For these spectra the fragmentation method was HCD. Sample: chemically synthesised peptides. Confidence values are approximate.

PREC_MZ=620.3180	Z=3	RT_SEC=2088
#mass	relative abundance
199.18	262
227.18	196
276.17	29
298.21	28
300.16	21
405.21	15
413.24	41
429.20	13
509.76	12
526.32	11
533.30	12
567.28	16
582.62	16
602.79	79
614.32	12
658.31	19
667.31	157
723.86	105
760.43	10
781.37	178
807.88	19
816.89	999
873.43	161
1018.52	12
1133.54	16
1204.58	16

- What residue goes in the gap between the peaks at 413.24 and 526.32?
  Observed difference: 113.08. Matching residue: leucine or isoleucine (L/I). Residue mass: 113.08.

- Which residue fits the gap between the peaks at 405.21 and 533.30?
  Peak-to-peak difference 128.09; matches lysine (K), residue mass 128.09.

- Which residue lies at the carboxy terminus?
  That is arginine (R).

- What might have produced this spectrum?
  1. ILADIEADEENLKETR (confidence 0.99)

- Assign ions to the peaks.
  * 199.18 = a(2)
* 227.18 = b(2)
* 276.17 = y(2)
* 298.21 = b(3)
* 300.16 = internal-LAD
* 405.21 = y(3)
* 413.24 = b(4)
* 429.20 = internal-ADIE
* 509.76 = y(8)^2
* 526.32 = b(5)
* 533.30 = y(4)
* 567.28 = y(9)^2
* 582.62 = y(15)^3
* 602.79 = y(10)^2
* 614.32 = precursor-18^3
* 658.31 = y(11)-18^2
* 667.31 = y(11)^2
* 723.86 = y(12)^2
* 760.43 = y(6)
* 781.37 = y(13)^2
* 807.88 = y(14)-18^2
* 816.89 = y(14)^2
* 873.43 = y(15)^2
* 1018.52 = y(8)
* 1133.54 = y(9)
* 1204.58 = y(10)